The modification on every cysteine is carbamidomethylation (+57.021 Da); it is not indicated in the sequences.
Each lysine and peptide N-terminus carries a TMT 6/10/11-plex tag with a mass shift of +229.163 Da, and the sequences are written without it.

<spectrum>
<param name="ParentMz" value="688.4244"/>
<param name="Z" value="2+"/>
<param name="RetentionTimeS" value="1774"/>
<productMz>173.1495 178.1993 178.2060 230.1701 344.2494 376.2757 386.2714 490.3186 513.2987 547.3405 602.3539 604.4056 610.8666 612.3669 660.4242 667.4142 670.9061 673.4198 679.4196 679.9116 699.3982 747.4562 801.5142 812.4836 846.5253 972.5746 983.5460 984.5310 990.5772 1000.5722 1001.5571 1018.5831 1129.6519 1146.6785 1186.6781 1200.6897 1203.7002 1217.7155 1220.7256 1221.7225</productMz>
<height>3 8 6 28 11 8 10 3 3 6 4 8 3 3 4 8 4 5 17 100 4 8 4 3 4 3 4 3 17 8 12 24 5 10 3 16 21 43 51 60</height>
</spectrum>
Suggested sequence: RGSVSLGNK (high, 99%)
Modified residues: only the fixed ones | Formula: C53[13C]8H108N16[15N]2O17 | Precursor mass error: -0.5 ppm | Cleavages seen: 7 of 8 | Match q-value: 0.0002 | Source protein: Sorbitol dehydrogenase (Sord, Q64442) | Residues: 167-175 | Taxon: Mus musculus | Neutral mass: 1374.834 Da
Fragment ions: 679.9116 p-NH3++; 230.1701 tag ion; 679.4196 p-H2O++; 990.5772 y8+; 386.2714 b1+; 1000.5722 b8+; 376.2757 y1+; 747.4562 y5+; 547.3405 y3+; 699.3982 b5-NH3+; 983.5460 b8-NH3+; 846.5253 y6+; 660.4242 y4+; 513.2987 b3-NH3+; 812.4836 b6-NH3+; 490.3186 y2+; 972.5746 y8-H2O+; 612.3669 b4-NH3+

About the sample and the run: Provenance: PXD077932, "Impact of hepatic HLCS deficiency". Origin (species): Mus musculus. The sample: run type: fraction series; material: liver; genotype: Hlcs floxed; time: 24 h fasted; tmt mix: eGFP-injected control and iCre-injected Hlcs liver knockout; fraction: 6. The enzyme used for digestion was trypsin. MS instrument: Orbitrap Fusion Lumos | fragmentation: HCD.